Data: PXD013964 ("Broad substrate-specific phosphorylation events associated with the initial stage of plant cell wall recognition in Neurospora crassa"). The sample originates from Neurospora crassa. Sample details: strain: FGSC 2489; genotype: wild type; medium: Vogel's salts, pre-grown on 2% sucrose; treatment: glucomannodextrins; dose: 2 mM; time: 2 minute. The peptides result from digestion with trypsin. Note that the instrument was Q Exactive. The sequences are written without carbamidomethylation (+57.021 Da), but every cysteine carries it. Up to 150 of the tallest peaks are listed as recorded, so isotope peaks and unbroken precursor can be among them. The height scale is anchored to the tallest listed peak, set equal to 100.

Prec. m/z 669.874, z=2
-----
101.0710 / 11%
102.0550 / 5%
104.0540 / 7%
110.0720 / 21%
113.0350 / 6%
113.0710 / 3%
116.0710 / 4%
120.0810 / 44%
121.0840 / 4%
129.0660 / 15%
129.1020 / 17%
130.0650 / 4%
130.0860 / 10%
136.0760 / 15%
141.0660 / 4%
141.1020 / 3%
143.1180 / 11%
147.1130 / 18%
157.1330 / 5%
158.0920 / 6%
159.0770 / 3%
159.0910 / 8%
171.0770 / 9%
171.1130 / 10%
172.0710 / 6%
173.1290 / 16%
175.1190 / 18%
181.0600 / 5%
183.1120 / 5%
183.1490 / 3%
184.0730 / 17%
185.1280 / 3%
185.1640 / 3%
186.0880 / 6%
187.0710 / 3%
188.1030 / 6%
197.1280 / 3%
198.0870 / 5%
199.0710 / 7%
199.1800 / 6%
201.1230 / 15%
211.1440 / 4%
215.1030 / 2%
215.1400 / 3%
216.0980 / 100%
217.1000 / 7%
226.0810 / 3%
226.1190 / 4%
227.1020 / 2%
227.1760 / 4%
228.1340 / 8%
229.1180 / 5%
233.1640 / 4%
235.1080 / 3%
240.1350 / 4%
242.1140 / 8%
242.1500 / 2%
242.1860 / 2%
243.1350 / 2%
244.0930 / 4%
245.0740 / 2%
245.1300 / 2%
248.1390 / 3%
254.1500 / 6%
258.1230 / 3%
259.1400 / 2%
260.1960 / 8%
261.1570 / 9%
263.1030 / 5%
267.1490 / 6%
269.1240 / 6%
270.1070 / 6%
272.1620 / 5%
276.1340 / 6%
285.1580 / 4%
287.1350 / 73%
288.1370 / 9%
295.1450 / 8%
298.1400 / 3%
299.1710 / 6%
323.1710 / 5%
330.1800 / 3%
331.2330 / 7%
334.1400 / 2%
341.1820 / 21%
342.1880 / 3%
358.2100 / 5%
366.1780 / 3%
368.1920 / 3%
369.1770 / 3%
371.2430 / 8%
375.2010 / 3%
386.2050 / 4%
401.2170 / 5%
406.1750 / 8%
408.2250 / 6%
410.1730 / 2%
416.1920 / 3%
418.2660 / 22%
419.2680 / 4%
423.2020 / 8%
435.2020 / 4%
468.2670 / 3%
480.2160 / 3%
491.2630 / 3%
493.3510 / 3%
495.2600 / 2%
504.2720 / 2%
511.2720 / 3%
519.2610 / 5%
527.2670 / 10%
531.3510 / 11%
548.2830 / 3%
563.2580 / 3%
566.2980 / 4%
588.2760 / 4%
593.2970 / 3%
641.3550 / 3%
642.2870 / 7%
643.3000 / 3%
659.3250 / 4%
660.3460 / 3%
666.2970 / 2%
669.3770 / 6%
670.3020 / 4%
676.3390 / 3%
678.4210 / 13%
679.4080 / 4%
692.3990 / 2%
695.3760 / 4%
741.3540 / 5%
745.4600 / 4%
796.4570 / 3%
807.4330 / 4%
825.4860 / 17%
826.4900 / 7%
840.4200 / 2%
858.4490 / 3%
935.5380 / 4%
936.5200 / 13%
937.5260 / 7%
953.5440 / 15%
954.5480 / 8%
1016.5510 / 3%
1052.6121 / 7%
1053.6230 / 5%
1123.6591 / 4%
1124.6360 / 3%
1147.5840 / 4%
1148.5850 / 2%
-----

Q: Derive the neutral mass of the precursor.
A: The expression (m/z − 1.00728) × 2 evaluates to 1337.733 Da.

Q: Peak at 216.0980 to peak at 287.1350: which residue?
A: The two peaks differ by 71.0370; this matches alanine (A), residue mass 71.0371.

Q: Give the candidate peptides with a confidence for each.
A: TNAVQFFLSALK (almost certain)

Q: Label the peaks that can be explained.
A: 101.0710: Imm-Q, 120.0810: Imm-F, 121.0840: Imm-F 13C, 129.1020: y1-18, 130.0860: y1-17, 141.0660: internal SA-18, 143.1180: internal AV-28, 147.1130: y1, 157.1330: internal AL-28, 158.0920: internal NA-28, 159.0770: internal SA, 171.1130: internal AV, 173.1290: internal LS-28, 183.1120: internal LS-18, 185.1280: internal AL, 186.0880: internal NA, 188.1030: a2, 198.0870: b2-18, 199.0710: b2-17, 201.1230: internal LS, 216.0980: b2, 217.1000: b2 13C, 228.1340: internal VQ, 242.1860: y2-18, 248.1390: internal QF-28, 254.1500: internal LSA-18, 259.1400: a3, 260.1960: y2, 267.1490: internal FF-28, 269.1240: b3-18, 270.1070: b3-17, 272.1620: internal LSA, 276.1340: internal QF, 285.1580: internal NAV, 287.1350: b3, 288.1370: b3 13C, 295.1450: internal FF, 299.1710: internal AVQ, 331.2330: y3, 358.2100: a4, 368.1920: b4-18, 369.1770: b4-17, 375.2010: internal VQF, 386.2050: b4, 408.2250: internal FFL, 418.2660: y4, 419.2680: y4 13C, 423.2020: internal QFF, 468.2670: y8-18^2, 495.2600: internal FFLS, 531.3510: y5, 678.4210: y6, 825.4860: y7, 826.4900: y7 13C, 935.5380: y8-18, 936.5200: y8-17, 937.5260: y8-17 13C, 953.5440: y8, 954.5480: y8 13C, 1052.6121: y9, 1053.6230: y9 13C, 1123.6591: y10

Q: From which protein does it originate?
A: Ribosome biogenesis protein Urb1 (NCU16779, V5IMD8), residues 235 to 246.